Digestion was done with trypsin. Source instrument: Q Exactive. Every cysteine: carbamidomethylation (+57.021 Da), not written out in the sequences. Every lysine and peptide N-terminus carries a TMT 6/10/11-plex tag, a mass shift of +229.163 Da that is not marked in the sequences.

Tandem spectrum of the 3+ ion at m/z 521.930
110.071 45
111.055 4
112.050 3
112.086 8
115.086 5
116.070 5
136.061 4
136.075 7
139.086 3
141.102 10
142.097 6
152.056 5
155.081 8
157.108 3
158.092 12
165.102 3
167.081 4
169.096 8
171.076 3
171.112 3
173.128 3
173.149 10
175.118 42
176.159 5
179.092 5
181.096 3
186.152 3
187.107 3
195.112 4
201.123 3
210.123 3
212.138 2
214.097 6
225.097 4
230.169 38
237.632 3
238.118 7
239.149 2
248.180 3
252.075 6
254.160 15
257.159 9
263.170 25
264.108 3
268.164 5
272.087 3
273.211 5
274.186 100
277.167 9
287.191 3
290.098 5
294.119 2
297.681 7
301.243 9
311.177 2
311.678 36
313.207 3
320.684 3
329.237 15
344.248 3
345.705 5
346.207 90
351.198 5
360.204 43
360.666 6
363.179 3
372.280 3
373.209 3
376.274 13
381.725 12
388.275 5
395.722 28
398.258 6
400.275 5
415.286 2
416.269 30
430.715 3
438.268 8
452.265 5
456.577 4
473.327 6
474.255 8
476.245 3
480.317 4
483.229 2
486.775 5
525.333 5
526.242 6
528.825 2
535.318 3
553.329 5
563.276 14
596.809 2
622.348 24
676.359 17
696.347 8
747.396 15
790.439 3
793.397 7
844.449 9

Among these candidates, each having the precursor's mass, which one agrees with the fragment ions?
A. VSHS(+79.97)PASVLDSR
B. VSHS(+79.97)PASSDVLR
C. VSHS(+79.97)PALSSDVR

C, that is, VSHS(+79.97)PALSSDVR. How many b and y ions match? 9 for A, 9 for B and 13 for C.

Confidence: 0.99
Assignments: 110.071 [imm(H)], 112.086 [imm(R-NH3)], 141.102 [PA-CO internal], 157.108 [y1-H2O], 158.092 [y1-NH3], 169.096 [PA internal], 173.128 [LS-CO internal], 175.118 [y1], 195.112 [y3^2], 201.123 [LS internal], 225.097 [SH internal], 230.169 [cleaved tag], 257.159 [y2-NH3], 268.164 [b3-H2O^2], 272.087 [SSD-H2O internal], 274.186 [y2], 277.167 [b3^2], 290.098 [SSD internal], 301.243 [a1], 311.678 [b4-H3PO4^2], 329.237 [b1], 360.204 [b5-H3PO4^2], 360.666 [b4^2], 388.275 [a2], 395.722 [b6-H3PO4^2], 398.258 [b2-H2O], 416.269 [b2], 452.265 [b7-H3PO4^2], 476.245 [y4], 525.333 [a3], 535.318 [b3-H2O], 553.329 [b3], 563.276 [y5], 596.809 [b10-H3PO4^2], 622.348 [b4-H3PO4], 676.359 [y6], 747.396 [y7], 790.439 [b6-H3PO4], 844.449 [y8]